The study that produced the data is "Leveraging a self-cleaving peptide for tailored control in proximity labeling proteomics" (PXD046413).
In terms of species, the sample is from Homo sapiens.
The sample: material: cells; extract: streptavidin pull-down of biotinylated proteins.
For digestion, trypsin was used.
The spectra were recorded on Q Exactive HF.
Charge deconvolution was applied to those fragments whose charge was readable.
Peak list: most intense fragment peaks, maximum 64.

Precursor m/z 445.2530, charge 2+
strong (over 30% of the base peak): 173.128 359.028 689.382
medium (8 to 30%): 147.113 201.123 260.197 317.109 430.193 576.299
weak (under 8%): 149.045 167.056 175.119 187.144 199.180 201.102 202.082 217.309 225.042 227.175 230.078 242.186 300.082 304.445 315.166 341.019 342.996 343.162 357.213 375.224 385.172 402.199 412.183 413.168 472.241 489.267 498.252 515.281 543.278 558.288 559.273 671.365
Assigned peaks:
ion	m/z
y1+ +K	147.113
y2+ +L	260.197
y3+ +D	375.224
y4+ +N	489.267
y5+ +S	576.299
y6+ +L	689.382
b2+ +SL	201.123
b5+ +LSN	515.281
y2-H2O+	242.186
y3-H2O+	357.213
y4-NH3+	472.241
y5-H2O+	558.288
y5-NH3+	559.273
y6-H2O+	671.365
b5-NH3+	498.252
a2+	173.128
int LL-CO	199.180
int SN	202.082
int LL	227.175
int ND	230.078
int LSN	315.166
int SND	317.109
int NDL	343.162
int LSND	430.193
Proposed sequence: SLLSNDLK
Probability correct: 0.99
Precursor error: -0.2 ppm
Explained intensity: 80%
Bonds covered: 6 of 7
Neutral mass: 888.491 Da
Order taken from the database: S1-L2